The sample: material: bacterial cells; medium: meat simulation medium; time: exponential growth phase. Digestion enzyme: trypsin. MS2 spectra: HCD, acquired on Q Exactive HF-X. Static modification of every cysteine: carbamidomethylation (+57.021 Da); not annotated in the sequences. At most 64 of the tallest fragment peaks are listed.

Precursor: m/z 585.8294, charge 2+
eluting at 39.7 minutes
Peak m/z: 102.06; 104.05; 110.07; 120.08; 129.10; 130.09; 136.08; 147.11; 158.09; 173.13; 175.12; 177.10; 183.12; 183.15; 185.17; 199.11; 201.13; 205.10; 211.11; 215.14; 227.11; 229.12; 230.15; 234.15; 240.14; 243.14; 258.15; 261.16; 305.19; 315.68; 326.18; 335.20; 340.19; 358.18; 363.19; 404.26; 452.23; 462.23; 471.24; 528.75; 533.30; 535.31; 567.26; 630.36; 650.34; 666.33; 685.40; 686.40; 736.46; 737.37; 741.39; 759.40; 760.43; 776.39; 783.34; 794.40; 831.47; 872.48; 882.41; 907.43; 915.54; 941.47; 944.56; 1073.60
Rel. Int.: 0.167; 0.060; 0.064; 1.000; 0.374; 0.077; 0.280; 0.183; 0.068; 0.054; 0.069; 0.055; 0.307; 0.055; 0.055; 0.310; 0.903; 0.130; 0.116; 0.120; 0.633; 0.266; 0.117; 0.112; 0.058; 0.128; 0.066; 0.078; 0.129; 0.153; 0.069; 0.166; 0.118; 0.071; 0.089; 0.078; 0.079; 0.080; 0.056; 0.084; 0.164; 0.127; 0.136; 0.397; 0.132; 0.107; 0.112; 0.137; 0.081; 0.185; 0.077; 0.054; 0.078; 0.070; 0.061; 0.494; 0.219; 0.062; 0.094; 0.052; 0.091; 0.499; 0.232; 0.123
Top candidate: PEIAQVGLSEK
Confidence: 99%
Modifications: none
Molecular formula: C51H87N13O18
Monoisotopic mass: 1169.6292 Da
Error: +12.8 ppm
Explained intensity: 26%
Bonds covered: 7 of 10
Organism: Brochothrix thermosphacta
Termini: one end was not made by the enzyme
Order taken from the database: Q5-V6, G7-L8, S9-E10
Annotation:
102.06: Imm-E
129.10: y1-H2O+
130.09: y1-NH3+
147.11: y1+
199.11: a2+
227.11: b2+
258.15: y2-H2O+
340.19: b3+
363.19: y3+
533.30: y5+
760.43: y7+
831.47: y8+
944.56: y9+
1073.60: y10+